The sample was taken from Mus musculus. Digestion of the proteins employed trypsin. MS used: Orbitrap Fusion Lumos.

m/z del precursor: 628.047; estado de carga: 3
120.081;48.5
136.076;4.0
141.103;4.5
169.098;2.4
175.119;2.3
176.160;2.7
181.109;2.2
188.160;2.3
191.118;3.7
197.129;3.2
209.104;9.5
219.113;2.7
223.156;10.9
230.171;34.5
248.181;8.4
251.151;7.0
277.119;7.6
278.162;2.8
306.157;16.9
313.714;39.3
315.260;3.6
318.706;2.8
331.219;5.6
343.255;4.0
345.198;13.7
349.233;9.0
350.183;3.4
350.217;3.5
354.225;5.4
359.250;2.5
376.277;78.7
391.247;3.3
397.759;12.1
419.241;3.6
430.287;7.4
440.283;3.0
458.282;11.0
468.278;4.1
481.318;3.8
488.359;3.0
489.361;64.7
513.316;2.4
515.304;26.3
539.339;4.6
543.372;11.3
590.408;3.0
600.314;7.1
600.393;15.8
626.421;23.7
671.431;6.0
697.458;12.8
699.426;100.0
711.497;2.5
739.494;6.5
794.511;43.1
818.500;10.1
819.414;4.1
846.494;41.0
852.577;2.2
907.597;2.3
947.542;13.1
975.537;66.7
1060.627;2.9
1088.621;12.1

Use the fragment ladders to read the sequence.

From precursor m/z 628.047 and charge 3+, the neutral mass comes to 1881.119 Da.

y series, C-terminal end first, starting from the mass of water plus a proton (19.018):
y1 376.277: +357.259 = K(+229.16)
y2 489.361: +113.084 = L/I
y3 626.421: +137.060 = H
y4 697.458: +71.037 = A
y5 794.511: +97.053 = P
y6 907.597: +113.086 = L/I
Delta mass, final y ion to intact peptide (MH+): 974.53 = residues left unassigned

b series, N-terminal end first, starting from the mass of a proton (1.007):
b1 345.198: +344.191 = D with the terminal +229.16
b2 458.282: +113.084 = L/I
b3 515.304: +57.022 = G
b5 699.426: +184.122 = a mass that would fit A + L/I
b6 846.494: +147.068 = F
b7 975.537: +129.043 = E
b8 1088.621: +113.084 = L/I

Together the steps give [+229.1629]-DLG[184.122]FELPAHLK[+229.1629], with each open stretch written as its mass. L stands for leucine or isoleucine, which have the same mass.

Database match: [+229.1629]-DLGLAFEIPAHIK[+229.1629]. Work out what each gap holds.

184.122 Da is LA, whose residues add up to 184.121.
Whole peptide: calculated 1881.113 Da, measured 1881.119.

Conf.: firm, 99%
Peak annotations: 376.277 (y1); 489.361 (y2); 626.421 (y3); 313.714 (y3++); 697.458 (y4); 349.233 (y4++); 794.511 (y5); 397.759 (y5++); 907.597 (y6); 513.316 (y12+++); 345.198 (b1); 458.282 (b2); 515.304 (b3); 699.426 (b5); 846.494 (b6); 975.537 (b7); 1088.621 (b8); 359.250 (y1-NH3); 430.287 (a2); 671.431 (a5); 818.500 (a6); 947.542 (a7); 1060.627 (a8); 141.103 (int(PA-CO)); 169.098 (int(PA)); 181.109 (int(AH-CO)); 191.118 (int(AF-CO)); 209.104 (int(AH)); 219.113 (int(AF)); 223.156 (int(HI-CO)); 251.151 (int(HI)); 277.119 (int(FE)); 306.157 (int(PAH)); 419.241 (int(IPAH)); 120.081 (Imm-F); 230.171 (whole tag)